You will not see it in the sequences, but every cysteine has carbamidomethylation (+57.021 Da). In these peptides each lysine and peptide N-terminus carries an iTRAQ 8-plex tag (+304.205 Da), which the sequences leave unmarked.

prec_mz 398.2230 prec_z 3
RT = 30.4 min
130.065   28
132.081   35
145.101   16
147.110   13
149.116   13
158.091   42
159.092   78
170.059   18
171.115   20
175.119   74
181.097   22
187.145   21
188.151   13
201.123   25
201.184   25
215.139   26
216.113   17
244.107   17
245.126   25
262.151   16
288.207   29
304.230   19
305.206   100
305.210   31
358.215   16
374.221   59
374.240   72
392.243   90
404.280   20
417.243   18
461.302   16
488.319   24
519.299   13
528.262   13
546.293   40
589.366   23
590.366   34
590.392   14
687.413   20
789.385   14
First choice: VGWEELR
Match confidence: 99%
Modifications: only the fixed ones
Mass error: -7.0 ppm
Share of listed intensity explained: 30%
Cleavages seen: 6 of 6
Protein match: EF-hand domain-containing protein (RCN3, A0ABI7ZP81)
Organism: Felis catus
Precursor neutral mass: 1191.647 Da
Order taken from the database: none
Fragment ions:
158.091,y1-NH3
159.092,imm. W
175.119,y1
288.207,y2
305.210,tag ion
404.280,b1
417.243,y3
461.302,b2
546.293,y4
789.385,y6

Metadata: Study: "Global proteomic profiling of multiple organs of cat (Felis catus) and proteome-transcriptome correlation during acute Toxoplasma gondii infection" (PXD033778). Origin (species): Felis catus. The sample: time: 7 days post-infection. Protease: trypsin. Instrument: TripleTOF 5600.